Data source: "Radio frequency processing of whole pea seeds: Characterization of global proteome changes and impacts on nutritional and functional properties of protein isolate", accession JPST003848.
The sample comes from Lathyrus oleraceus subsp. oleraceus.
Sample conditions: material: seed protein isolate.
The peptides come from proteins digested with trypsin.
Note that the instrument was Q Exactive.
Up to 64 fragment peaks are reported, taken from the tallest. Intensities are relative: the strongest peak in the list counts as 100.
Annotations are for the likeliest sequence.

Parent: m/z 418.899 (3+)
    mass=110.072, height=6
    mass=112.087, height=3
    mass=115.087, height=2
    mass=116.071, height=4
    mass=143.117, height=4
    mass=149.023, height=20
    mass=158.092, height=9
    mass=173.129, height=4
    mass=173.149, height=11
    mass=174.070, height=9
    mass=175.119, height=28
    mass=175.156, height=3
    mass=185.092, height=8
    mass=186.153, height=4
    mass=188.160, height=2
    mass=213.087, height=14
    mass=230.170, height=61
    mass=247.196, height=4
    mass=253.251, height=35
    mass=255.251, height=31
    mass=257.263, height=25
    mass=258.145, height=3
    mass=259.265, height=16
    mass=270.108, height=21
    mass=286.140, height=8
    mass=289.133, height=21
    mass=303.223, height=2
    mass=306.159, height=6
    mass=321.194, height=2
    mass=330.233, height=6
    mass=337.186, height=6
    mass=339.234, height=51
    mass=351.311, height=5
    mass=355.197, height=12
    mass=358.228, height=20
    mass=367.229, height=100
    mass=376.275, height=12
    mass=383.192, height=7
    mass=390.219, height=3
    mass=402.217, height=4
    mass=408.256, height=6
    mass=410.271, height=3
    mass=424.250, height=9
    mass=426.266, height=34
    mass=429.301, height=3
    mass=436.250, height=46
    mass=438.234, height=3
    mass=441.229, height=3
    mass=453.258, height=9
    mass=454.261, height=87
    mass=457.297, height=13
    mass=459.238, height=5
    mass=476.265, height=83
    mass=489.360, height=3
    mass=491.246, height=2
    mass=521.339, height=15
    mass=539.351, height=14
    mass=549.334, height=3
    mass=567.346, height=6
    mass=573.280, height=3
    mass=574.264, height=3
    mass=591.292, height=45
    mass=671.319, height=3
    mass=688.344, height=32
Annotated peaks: 175.119 is y1+ | 306.159 is y2+ | 476.265 is y4+ | 591.292 is y5+ | 688.344 is y6+ | 367.229 is b1+ | 454.261 is b2+ | 567.346 is b3+ | 390.219 is b5++ | 158.092 is y1-NH3+ | 289.133 is y2-NH3+ | 402.217 is y3-NH3+ | 459.238 is y4-NH3+ | 573.280 is y5-H2O+ | 574.264 is y5-NH3+ | 671.319 is y6-NH3+ | 436.250 is b2-H2O+ | 549.334 is b3-H2O+ | 339.234 is a1+ | 426.266 is a2+ | 539.351 is a3+ | 185.092 is int(PD-CO) | 213.087 is int(PD) | 270.108 is int(PDG) | 286.140 is int(DGL) | 383.192 is int(LPDG) | 110.072 is H immonium | 112.087 is R-NH3 immonium | 230.170 is intact tag
Rank 1: [+229.1629]-HSLPDGLMR, almost certain, 99%
Elemental formula: C51[13C]4H92N15[15N]O15S
Intensity explained: 70%
Neutral mass: 1253.675 Da